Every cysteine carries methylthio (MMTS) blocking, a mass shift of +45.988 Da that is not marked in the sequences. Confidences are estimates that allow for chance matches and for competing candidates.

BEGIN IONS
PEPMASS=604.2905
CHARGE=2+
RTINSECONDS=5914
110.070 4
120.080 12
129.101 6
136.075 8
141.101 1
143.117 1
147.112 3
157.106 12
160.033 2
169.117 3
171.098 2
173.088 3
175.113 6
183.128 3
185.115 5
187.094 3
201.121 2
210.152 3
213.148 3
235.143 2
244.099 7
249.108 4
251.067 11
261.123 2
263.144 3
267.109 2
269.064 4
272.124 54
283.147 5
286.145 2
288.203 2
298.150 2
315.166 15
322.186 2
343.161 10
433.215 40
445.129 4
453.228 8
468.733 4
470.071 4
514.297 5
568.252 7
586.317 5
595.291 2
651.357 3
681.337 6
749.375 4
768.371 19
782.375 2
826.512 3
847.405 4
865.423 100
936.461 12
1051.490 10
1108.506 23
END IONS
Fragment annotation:
  322.186 y2 +FR
  453.228 y3 +M
  568.252 y4 +D
  681.337 y5 +L
  768.371 y6 +S
  865.423 y7 +P
  433.215 y7++
  936.461 y8 +A
  468.733 y8++
  1051.490 y9 +D
  1108.506 y10 +G
  272.124 b3 +VGD
  343.161 b4 +A
  847.405 y7-H2O
  129.101 a2
  315.166 a4
  595.291 p-H2O++
  120.080 imm(F)
Interpretation: VGDAPSLDMFR
Estimated probability: 99%
Modified residues: none; Theoretical neutral mass: 1206.5703 Da; Precursor mass error: -3.2 ppm; Explained intensity: 70%; Bond coverage: 9 of 10; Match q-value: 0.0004; Cleavage: one end was not made by the enzyme; Order not shown by the fragments: F10-R11

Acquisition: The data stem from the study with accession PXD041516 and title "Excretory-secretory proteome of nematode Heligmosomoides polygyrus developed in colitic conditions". This sample is of Heligmosomoides polygyrus bakeri origin. Conditions of this sample: material: excretory-secretory products; time: L4 stage (6 days post infection). Digestion of the proteins employed trypsin. Run on LTQ Orbitrap Elite.